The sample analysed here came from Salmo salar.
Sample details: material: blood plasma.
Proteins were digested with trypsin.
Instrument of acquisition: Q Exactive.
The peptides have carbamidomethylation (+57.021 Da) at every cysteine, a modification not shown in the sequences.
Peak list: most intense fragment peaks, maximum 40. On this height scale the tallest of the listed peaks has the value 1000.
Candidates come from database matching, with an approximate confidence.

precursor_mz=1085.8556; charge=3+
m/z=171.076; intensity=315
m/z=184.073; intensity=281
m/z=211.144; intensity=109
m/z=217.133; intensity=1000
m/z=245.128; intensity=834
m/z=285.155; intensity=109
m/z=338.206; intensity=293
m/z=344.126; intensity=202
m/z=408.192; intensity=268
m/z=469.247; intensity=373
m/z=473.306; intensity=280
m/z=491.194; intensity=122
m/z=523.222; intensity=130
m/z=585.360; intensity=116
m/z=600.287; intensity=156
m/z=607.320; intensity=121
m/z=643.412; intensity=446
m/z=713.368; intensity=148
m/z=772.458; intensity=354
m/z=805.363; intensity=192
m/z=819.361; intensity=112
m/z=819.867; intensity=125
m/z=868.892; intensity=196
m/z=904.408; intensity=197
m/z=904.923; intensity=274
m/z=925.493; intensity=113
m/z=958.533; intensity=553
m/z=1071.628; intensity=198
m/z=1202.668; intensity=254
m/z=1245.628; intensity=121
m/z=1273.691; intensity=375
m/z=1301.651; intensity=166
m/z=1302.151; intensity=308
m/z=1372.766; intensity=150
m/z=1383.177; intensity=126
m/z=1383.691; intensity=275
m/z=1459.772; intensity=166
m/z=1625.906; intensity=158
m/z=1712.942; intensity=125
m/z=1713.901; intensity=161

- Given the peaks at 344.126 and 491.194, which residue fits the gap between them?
  With a residue mass of 147.068, phenylalanine (F) matches the gap of 147.068.

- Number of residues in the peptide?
  It contains 29 residues.

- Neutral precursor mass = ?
  3254.545 Da, which is the difference m/z − 1.00728 multiplied by 3.

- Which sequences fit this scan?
  DMPFYGGLCSFMHSGPVVAMIWEGLNIVK - 0.99

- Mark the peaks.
  285.155: internal-GLN; 344.126: b3; 408.192: internal-PFY; 473.306: y4; 491.194: b4; 643.412: y6; 772.458: y7; 925.493: y17++; 958.533: y8; 1071.628: y9; 1202.668: y10; 1273.691: y11; 1301.651: y24++; 1302.151: y24++ 13C; 1372.766: y12; 1383.177: y25++; 1625.906: y15; 1712.942: y16

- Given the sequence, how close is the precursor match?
  Taking 1085.8548 as the calculated m/z, the error equals +0.8 ppm.

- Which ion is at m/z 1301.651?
  Ion: y24++. m/z: 1301.651. Corresponds to the last 24 residues (GGLCSFMHSGPVVAMIWEGLNIVK), charge 2+.